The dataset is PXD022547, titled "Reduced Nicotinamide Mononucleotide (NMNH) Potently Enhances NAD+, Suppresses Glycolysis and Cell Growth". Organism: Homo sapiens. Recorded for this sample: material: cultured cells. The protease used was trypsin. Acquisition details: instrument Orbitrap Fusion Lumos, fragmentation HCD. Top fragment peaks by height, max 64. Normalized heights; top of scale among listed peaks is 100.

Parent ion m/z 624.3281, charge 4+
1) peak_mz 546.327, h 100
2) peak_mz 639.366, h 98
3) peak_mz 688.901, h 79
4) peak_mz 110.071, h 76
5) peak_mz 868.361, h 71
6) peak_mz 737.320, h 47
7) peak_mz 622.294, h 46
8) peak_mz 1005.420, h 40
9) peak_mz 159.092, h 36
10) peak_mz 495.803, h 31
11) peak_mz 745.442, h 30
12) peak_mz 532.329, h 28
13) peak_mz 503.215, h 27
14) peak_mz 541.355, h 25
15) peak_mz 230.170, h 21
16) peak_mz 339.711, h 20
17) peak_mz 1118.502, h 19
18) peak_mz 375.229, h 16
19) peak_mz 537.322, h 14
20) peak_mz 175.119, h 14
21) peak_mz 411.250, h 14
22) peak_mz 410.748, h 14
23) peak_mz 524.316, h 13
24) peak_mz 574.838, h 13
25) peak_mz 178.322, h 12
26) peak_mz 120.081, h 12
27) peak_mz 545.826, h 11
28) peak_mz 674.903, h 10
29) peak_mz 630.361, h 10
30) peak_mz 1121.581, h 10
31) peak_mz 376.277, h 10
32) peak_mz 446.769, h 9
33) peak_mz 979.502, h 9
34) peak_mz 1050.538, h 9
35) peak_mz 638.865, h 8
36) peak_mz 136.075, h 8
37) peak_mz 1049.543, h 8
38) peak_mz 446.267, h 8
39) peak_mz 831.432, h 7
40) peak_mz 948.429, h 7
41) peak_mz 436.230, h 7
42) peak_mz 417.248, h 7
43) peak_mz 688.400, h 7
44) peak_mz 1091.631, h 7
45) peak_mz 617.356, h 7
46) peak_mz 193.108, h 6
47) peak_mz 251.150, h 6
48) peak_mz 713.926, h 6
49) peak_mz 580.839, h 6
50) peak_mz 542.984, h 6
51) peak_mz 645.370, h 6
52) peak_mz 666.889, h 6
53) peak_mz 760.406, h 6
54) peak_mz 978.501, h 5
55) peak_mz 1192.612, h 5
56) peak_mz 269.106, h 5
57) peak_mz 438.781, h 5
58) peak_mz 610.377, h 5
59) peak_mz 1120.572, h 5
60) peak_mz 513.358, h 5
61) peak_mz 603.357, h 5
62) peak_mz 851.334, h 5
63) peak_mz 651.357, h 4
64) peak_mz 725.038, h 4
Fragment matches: 110.071 is immonium H | 120.081 is immonium F | 159.092 is immonium W | 175.119 is y1 | 230.170 is intact tag | 251.150 is LH internal | 269.106 is HM internal | 436.230 is y3 | 438.781 is b4²⁺ | 495.803 is b5²⁺ | 503.215 is y8²⁺ | 537.322 is b6-H2O²⁺ | 542.984 is b10³⁺ | 546.327 is b6²⁺ | 622.294 is y5 | 630.361 is b7-H2O²⁺ | 639.366 is b7²⁺ | 688.901 is b8²⁺ | 725.038 is b15³⁺ | 737.320 is y6 | 745.442 is b9²⁺ | 851.334 is y7-NH3 | 868.361 is y7 | 1005.420 is y8 | 1118.502 is y9
Suggested sequence: (tmt)-SK(tmt)TTNTWVLHMDGENFR [firm]
Modified residues: a TMT 6/10/11-plex tag on the N-terminus and a TMT 6/10/11-plex tag on K2 | Molecular formula: C104[13C]8H174N28[15N]2O32S | Theoretical neutral mass: 2493.2840 Da | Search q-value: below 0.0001 | Observed mass: 2493.283 Da | Order not fixed by the main ion series: S1-T4, G13-E14